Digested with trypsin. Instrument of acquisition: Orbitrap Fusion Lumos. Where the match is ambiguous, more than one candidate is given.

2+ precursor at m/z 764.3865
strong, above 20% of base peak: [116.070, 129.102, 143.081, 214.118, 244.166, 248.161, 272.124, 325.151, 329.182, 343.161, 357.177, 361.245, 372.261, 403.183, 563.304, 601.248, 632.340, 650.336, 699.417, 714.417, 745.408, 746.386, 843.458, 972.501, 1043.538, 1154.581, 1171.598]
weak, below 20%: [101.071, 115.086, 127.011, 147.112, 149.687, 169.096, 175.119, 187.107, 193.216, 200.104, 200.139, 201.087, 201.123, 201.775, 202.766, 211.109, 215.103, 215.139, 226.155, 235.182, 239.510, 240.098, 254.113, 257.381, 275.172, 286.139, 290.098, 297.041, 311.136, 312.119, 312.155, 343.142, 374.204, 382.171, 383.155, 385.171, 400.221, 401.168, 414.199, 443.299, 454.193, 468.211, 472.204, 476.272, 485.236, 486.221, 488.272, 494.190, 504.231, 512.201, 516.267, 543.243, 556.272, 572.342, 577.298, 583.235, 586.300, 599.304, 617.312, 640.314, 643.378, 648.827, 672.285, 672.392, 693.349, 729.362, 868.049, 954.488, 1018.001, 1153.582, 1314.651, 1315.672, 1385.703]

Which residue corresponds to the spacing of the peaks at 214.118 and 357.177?
A difference of 143.059 is observed; it matches glutamate (E) with methylation, residue mass 143.058.

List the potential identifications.
AAAE(me)QAEEAAEAKPK
Assignment confidence: 90%

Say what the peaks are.
y10: 1043.538
y2: 244.166
y9: 972.501
b3: 214.118
y11: 1171.598
y8: 843.458
EAA internal: 272.124
y1-H2O: 129.102
AE(me)Q internal: 343.161
y7: 714.417
b4: 357.177
b2: 143.081
y11-NH3: 1154.581
a4: 329.182
y3: 372.261
AE(me)Q-H2O internal: 325.151
E(me)QAE internal: 472.204
y4: 443.299
y6: 643.378
AAE(me)Q internal: 414.199
y12-H2O 2+: 648.827
b5: 485.236
y11-H2O 2+: 577.298
y13 2+: 693.349
y1: 147.112
y12: 1314.651
b6: 556.272
y11-H2O: 1153.582
AAE(me) internal: 286.139
Imm-Q: 101.071
y13: 1385.703
EAA-H2O internal: 254.113
AEEA internal: 401.168
a2: 115.086
y11 2+: 586.300
y9-H2O: 954.488
y5: 572.342
y2-H2O: 226.155
b5-NH3: 468.211
AEAK internal: 400.221